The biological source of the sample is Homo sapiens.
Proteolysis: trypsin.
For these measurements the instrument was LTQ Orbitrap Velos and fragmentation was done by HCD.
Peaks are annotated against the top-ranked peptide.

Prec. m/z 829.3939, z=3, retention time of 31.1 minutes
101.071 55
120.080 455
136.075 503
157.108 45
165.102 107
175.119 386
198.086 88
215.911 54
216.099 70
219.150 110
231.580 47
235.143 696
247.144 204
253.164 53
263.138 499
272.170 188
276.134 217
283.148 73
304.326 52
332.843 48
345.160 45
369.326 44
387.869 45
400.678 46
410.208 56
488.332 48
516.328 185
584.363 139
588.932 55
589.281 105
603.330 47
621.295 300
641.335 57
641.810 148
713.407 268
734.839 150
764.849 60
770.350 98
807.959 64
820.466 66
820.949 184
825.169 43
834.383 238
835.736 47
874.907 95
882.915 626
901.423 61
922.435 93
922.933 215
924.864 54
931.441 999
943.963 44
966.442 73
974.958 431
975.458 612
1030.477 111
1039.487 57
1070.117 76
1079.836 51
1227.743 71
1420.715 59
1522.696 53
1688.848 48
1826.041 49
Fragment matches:
101.071: Q immonium
120.080: F immonium
136.075: Y immonium
157.108: y(1)-H2O
175.119: y(1)
198.086: internal QS-H2O
216.099: internal QS
235.143: a(2)
263.138: b(2)
276.134: internal FQ
410.208: b(3)
584.363: y(5)
641.810: y(13)++
713.407: y(6)
734.839: y(15)++
834.383: y(18)++
882.915: y(19)++
922.435: y(20)-H2O++
922.933: y(20)-NH3++
931.441: y(20)++
966.442: y(21)-NH3++
974.958: y(21)++
975.458: y(21)++ 13C
1030.477: y(22)-NH3++
1522.696: y(16)-NH3
Interpretation: VYFQSPPGAAGEGPGGADDEGPVRR - secure
Chemical formula: C107H160N32O37 | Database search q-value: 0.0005 | Protein match: Protein phosphatase 1 regulatory subunit 14B (PPP1R14B, Q96C90) | Location: 28-52 | Species: Homo sapiens